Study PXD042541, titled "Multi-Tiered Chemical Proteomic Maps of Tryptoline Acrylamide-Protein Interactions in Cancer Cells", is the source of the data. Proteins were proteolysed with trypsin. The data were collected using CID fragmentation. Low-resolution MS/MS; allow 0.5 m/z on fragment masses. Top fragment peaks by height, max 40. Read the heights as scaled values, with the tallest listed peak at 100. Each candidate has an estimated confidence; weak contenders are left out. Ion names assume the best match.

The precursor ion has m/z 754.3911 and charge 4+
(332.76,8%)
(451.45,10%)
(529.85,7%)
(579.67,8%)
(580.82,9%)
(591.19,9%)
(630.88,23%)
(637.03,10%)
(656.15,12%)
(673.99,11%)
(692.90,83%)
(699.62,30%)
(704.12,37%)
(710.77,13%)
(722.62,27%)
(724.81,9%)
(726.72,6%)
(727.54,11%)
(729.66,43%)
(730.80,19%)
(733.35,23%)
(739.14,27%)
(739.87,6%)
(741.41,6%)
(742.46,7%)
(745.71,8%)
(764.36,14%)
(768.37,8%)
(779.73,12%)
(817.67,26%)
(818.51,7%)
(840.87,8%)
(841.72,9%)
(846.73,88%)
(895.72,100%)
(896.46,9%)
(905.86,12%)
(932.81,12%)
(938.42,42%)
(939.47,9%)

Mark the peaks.
451.45 y1 | 656.15 y9(2+) | 729.66 y10(2+) | 673.99 y12(3+) | 692.90 y13(3+) | 764.36 y15(3+) | 817.67 y16(3+) | 846.73 y17(3+) | 895.72 y18(3+) | 938.42 y19(3+) | 779.73 b11(2+) or y4

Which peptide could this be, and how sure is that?
TTQFSC(cam)TLGEK(tmtpro)FEETTADGRK(tmtpro)
Confidence in the match: secure, 99%
Runners-up: -

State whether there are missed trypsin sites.
2 found, after K11 and R20.

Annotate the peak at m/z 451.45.
You are looking at y1 at m/z 451.45, which corresponds to the last residue (K), charge 1+.